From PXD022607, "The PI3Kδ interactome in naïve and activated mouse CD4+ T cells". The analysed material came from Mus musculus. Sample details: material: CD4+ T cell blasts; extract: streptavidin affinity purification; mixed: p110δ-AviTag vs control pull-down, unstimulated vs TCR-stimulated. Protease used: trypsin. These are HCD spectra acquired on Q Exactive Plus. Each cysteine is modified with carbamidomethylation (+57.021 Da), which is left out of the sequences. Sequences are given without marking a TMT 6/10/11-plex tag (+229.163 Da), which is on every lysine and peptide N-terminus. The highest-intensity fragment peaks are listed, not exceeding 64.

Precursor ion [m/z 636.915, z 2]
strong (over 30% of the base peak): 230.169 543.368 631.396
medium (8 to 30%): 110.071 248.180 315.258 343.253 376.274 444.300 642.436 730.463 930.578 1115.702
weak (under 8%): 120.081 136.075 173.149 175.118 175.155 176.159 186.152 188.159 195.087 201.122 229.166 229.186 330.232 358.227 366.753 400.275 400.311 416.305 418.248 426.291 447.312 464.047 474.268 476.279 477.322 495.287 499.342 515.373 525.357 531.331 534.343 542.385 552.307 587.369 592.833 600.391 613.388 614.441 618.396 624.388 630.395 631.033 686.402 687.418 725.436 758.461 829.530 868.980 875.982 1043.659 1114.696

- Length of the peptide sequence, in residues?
  8 residues.

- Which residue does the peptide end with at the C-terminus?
  Lysine, written K.

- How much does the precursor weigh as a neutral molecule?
  It is 1271.815 Da, since (m/z − 1.00728) × 2 gives that value.

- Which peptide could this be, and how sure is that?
  ITVVPSAK [near certain]

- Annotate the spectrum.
  230.169 is whole tag; 631.396 is y4+; 543.368 is b3+; 444.300 is b2+; 642.436 is b4+; 343.253 is b1+; 376.274 is y1+; 315.258 is a1+; 730.463 is y5+; 930.578 is y7+; 515.373 is a3+; 525.357 is b3-H2O+; 447.312 is y2+; 534.343 is y3+; 829.530 is y6+; 201.122 is internal TV; 613.388 is y4-H2O+; 614.441 is a4+; 426.291 is b2-H2O+; 416.305 is a2+